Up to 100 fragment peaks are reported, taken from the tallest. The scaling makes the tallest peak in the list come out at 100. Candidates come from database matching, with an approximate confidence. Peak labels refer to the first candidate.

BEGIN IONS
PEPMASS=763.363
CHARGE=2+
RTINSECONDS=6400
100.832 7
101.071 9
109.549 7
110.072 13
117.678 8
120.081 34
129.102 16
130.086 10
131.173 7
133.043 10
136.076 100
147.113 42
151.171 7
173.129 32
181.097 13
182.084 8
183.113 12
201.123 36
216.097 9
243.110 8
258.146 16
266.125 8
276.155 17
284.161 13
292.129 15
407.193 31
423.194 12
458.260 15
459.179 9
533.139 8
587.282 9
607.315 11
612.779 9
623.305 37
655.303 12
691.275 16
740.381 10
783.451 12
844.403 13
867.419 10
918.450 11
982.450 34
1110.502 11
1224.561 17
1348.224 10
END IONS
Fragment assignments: 101.071 = immonium Q; 129.102 = y1-H2O; 130.086 = y1-NH3; 147.113 = y1; 173.129 = a2; 183.113 = b2-H2O; 201.123 = b2; 258.146 = y2-H2O; 276.155 = y2; 284.161 = b3-H2O; 407.193 = y3; 459.179 = int TNQD; 607.315 = y5; 612.779 = y10^2+; 867.419 = y7; 918.450 = y8-CH4SO; 982.450 = y8; 1110.502 = y9; 1224.561 = y10
Proposed peptides: {"VTTNQDM(+15.99)LSIMEK": 0.70, "VTTNQDMLSIM(+15.99)EK": 0.30}
Measured neutral mass: 1524.711 Da

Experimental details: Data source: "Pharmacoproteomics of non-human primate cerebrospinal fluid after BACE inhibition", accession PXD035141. Sample source (organism): Macaca mulatta. Pharmacoproteomics of rhesus macaque cerebrospinal fluid after a single oral dose of the BACE inhibitor MBI-4 or vehicle, to find in vivo BACE1 substrates. CSF was sampled before dosing and at 12 and 24 h after dosing, with three animals per dose level. Conditions of this sample: material: cerebrospinal fluid. For digestion, trypsin was used. The spectra come from Q Exactive, and fragmentation was by HCD.